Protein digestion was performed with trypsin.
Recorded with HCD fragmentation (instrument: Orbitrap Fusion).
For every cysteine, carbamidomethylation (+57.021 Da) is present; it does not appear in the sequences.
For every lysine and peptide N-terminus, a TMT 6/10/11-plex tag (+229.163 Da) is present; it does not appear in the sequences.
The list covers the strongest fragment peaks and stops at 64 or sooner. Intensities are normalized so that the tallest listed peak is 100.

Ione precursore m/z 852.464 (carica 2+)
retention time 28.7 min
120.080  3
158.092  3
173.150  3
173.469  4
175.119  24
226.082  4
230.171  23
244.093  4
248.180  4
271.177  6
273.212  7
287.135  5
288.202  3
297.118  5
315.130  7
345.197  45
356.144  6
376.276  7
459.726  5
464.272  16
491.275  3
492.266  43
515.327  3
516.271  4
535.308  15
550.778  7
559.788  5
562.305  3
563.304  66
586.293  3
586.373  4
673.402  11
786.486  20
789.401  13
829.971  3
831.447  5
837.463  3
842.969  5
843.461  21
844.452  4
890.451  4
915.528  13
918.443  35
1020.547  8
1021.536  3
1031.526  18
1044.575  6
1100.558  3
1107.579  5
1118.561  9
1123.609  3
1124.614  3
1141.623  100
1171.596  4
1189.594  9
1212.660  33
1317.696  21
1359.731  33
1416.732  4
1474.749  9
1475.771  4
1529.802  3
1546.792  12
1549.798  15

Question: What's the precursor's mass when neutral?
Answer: A neutral mass of 1702.913 Da follows from (m/z − 1.00728) × 2.

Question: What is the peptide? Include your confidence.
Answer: {"DFAPEEISAQVLR": "99%"}

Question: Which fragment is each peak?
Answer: 1141.623: y10; 563.304: b3; 345.197: b1; 492.266: b2; 918.443: b6; 1212.660: y11; 1359.731: y12; 175.119: y1; 230.171: intact tag; 843.461: precursor-H2O^2+; 786.486: y7; 1031.526: b7; 464.272: a2; 535.308: a3; 915.528: y8; 789.401: b5; 673.402: y6; 1118.561: b8; 1189.594: b9; 1044.575: y9; 271.177: y2-NH3; 356.144: internal PEE; 287.135: internal SAQ; 1416.732: b11; 586.373: y5; 1171.596: b9-H2O; 890.451: a6; 1100.558: b8-H2O; 120.080: F immonium; 1124.614: y10-H2O M+1; 562.305: y10-H2O^2+; 288.202: y2; 1529.802: b12; 158.092: y1-NH3; 1123.609: y10-H2O; 515.327: y4

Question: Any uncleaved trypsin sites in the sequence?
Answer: No site was missed.

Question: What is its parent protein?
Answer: Uncharacterized protein (CHLRE_06g250100v5, A8HYV3), residues 147 to 159; it is shared, with other genes numbering 1.